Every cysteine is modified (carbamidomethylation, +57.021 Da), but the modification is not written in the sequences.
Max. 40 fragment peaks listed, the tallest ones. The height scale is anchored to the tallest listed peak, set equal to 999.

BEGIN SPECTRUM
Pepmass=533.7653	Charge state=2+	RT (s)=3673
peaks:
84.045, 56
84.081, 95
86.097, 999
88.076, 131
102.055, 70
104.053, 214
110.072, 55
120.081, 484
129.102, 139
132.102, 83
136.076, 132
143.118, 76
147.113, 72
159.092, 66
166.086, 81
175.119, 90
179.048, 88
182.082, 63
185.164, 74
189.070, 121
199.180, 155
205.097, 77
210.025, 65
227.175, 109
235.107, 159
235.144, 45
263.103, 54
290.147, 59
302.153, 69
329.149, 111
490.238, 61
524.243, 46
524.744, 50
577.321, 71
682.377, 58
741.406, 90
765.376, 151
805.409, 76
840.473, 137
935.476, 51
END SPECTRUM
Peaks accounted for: 166.086 = y1, 765.376 = y7, 935.476 = y9, 189.070 = b2, 302.153 = b3, 84.045 = imm E-18, 84.081 = imm K-17, 86.097 = imm L/I, 102.055 = imm E, 104.053 = imm M, 120.081 = imm F
Sequence: MGIGGLDKEF
Conf.: low, 55%

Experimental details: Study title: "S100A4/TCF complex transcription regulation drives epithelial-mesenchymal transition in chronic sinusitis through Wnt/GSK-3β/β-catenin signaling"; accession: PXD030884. organism=Homo sapiens. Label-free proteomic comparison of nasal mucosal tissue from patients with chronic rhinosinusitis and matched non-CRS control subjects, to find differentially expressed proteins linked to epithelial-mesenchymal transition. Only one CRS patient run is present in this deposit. Experimental condition: material: nasal mucosa tissue; clinical group: chronic rhinosinusitis. The proteins underwent trypsin digestion. Instrument = Q Exactive HF; fragmentation = HCD.